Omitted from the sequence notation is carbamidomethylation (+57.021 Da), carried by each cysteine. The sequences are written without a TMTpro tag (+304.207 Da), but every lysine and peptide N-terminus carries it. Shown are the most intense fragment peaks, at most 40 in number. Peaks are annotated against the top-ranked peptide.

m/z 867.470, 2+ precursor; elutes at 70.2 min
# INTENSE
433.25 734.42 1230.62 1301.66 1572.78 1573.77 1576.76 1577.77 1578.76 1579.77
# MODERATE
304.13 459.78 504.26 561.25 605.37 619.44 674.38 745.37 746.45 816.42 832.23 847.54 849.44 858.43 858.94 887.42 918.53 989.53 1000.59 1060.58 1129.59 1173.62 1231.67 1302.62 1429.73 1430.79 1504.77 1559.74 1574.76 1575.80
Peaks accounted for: 304.13 is y2, 561.25 is y4, 674.38 is y5, 745.37 is y6, 816.42 is y7, 887.42 is y8, 1000.59 is y9, 1129.59 is y10, 1230.62 is y11, 1301.66 is y12, 504.26 is b2, 605.37 is b3, 734.42 is b4, 847.54 is b5, 918.53 is b6, 989.53 is b7, 1060.58 is b8, 1173.62 is b9, 1430.79 is b11, 1559.74 is b12, 433.25 is b1 or y3, 858.43 is parent-H2O^2, 1231.67 is y11+i, 1302.62 is y12+i
Leading candidate: QATELAAALQEER
Match probability: 0.99
Close rivals: n/a
PTMs: only the fixed ones; Intensity explained: 54%; Bond coverage: 11 of 12; Protein: histidine kinase (KY5_5722c, A0A291QG21); Position in protein: 140-152; Organism: Streptomyces formicae; Measured neutral mass: 1732.925 Da; Residues the ladder does not order: Q10-E11

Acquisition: Sample from Streptomyces formicae. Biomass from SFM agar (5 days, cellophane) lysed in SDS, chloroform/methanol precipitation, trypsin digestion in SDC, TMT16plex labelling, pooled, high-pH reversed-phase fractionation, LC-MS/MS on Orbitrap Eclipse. Experimental condition: material: whole-cell biomass; medium: SFM agar; time: 5 days growth. Proteolysis was carried out with trypsin. Precursors were fragmented using CID; instrument: Orbitrap Eclipse. Expect fragment mass errors of up to 0.5 m/z.